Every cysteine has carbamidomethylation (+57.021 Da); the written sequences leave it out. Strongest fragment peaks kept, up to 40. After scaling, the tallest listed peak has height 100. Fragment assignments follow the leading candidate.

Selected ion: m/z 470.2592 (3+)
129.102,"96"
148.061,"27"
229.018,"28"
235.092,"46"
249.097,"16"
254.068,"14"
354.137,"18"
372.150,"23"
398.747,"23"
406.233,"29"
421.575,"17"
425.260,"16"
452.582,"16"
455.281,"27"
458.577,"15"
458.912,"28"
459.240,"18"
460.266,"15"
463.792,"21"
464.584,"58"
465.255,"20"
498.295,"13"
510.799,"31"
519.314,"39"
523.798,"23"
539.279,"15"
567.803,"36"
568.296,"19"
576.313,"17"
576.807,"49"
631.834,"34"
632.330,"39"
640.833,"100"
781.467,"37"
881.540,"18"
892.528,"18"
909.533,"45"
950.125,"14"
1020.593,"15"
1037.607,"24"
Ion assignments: y1 (148.06), y2 (235.09), y3 (372.15), y10^2 (576.81), y11^2 (640.83), b7^2 (398.75), b8^2 (455.28), b9 (1037.61), b9^2 (519.31), y3-18 (354.14), y10-18^2 (567.80), y10-17^2 (568.30), y11-18^2 (631.83), y11-17^2 (632.33), b8-17 (892.53), b9-17 (1020.59), b9-17^2 (510.80), parent-17^3 (464.58)
Top hit: KQLRAAQLQHSE
ID confidence: firm
Elemental formula: C59H101N21O19; Error: -1.8 ppm; Matched intensity: 54%; Cleavages seen: 7 of 11; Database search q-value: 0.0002; Protein: Coiled-coil domain-containing protein 6 (CCDC6, Q16204); Organism: Homo sapiens; Neutral mass: 1407.756 Da; Residues whose order the peaks leave open: L3-Q7

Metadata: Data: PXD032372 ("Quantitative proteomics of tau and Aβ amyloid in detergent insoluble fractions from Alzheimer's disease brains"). The sample analysed here came from Homo sapiens. Experimental condition: material: frontal cortex; clinical group: Alzheimer's disease. Enzyme used for proteolysis: Lys-N. Instrument: Orbitrap Eclipse (fragmentation by HCD).